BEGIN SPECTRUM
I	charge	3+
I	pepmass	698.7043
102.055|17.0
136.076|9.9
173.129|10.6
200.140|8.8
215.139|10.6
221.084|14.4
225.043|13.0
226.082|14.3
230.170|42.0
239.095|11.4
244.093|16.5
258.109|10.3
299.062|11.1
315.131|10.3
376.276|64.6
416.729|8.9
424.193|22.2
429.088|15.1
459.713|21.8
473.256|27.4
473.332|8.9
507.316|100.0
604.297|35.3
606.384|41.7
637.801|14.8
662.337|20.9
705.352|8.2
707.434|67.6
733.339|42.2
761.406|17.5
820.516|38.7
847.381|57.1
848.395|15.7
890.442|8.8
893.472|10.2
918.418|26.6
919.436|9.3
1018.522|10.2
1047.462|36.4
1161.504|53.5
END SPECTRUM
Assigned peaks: [(376.276, "y1 +K[TMT6plex]"), (507.316, "y2 +M"), (606.384, "y3 +V"), (707.434, "y4 +T"), (820.516, "y5 +L"), (473.256, "b3 +[TMT6plex]-AGD"), (604.297, "b4 +M"), (733.339, "b5 +E"), (847.381, "b6 +N"), (918.418, "b7 +A"), (1047.462, "b8 +E"), (1161.504, "b9 +N"), (215.139, "internal LT"), (226.082, "internal EN-H2O"), (244.093, "internal EN"), (315.131, "internal ENA"), (102.055, "imm. E"), (230.170, "whole tag")]
Possible peptides: {"[TMT6plex]-AGDMENAENILTVMK[TMT6plex]": "99%"}
PTMs: a TMT 6/10/11-plex tag on the N-terminus and a TMT 6/10/11-plex tag on K15; Chemical formula: C83[13C]8H154N20[15N]2O29S2; Calculated monoisotopic mass: 2093.0903 Da; Matched intensity: 71%; Cleavages seen: 12 of 14; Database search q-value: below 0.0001; From protein: Leucine-rich PPR motif-containing protein, mitochondrial (Lrpprc, F1LM33); Organism: Rattus norvegicus; Observed mass: 2093.091 Da; Order not fixed by the main ion series: A1-D3

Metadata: Organism of origin: Rattus norvegicus. Sample details: strain: INS-1E; material: cell lysate; medium: Krebs-Ringer bicarbonate HEPES buffer; multiplexed conditions: high glucose 16.7 mM and low glucose 2.5 mM at 5, 30 and 60 min. Protease for the digest: trypsin. The mass spectrometer used for acquisition was LTQ Orbitrap Elite.